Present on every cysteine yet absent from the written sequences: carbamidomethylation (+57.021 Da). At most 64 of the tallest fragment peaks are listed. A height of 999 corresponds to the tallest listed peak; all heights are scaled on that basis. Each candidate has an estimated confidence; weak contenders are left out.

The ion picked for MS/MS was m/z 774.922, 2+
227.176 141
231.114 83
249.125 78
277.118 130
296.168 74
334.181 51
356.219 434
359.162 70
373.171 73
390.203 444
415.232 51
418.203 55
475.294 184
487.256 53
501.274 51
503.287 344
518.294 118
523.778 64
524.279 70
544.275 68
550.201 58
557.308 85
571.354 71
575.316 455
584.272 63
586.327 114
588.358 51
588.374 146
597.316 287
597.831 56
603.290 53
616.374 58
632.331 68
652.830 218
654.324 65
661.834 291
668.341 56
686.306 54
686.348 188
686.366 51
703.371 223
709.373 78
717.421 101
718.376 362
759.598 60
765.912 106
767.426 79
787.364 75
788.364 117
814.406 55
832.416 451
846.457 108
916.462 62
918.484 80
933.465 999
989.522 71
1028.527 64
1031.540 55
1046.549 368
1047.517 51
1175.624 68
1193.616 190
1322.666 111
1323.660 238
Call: LLEFLTEQGKNEK (high, 99%)
Formula: C69H113N17O23
Bonds covered: 10 of 12
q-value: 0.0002
Neutral mass: 1547.829 Da
Interpreted peaks:
m/z 390.20: y(3)
m/z 518.29: y(4)
m/z 575.32: y(5)
m/z 703.37: y(6)
m/z 832.42: y(7)
m/z 933.47: y(8)
m/z 1046.55: y(9)
m/z 523.78: y(9)^2+
m/z 1193.62: y(10)
m/z 597.32: y(10)^2+
m/z 1322.67: y(11)
m/z 661.83: y(11)^2+
m/z 718.38: y(12)^2+
m/z 227.18: b(2)
m/z 356.22: b(3)
m/z 503.29: b(4)
m/z 616.37: b(5)
m/z 717.42: b(6)
m/z 846.46: b(7)
m/z 1031.54: b(9)
m/z 373.17: y(3)-NH3
m/z 557.31: y(5)-H2O
m/z 686.35: y(6)-NH3
m/z 814.41: y(7)-H2O
m/z 652.83: y(11)-H2O^2+
m/z 709.37: y(12)-H2O^2+
m/z 475.29: a(4)
m/z 588.37: a(5)
m/z 765.91: prec-H2O^2+
m/z 249.13: int EF-CO
m/z 277.12: int EF
m/z 524.28: y(9)^2+ isotope

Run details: Sample from Adineta vaga. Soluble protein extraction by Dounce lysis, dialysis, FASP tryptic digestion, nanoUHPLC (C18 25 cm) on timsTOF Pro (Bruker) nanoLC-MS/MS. Digestion: trypsin. Run on timsTOF Pro.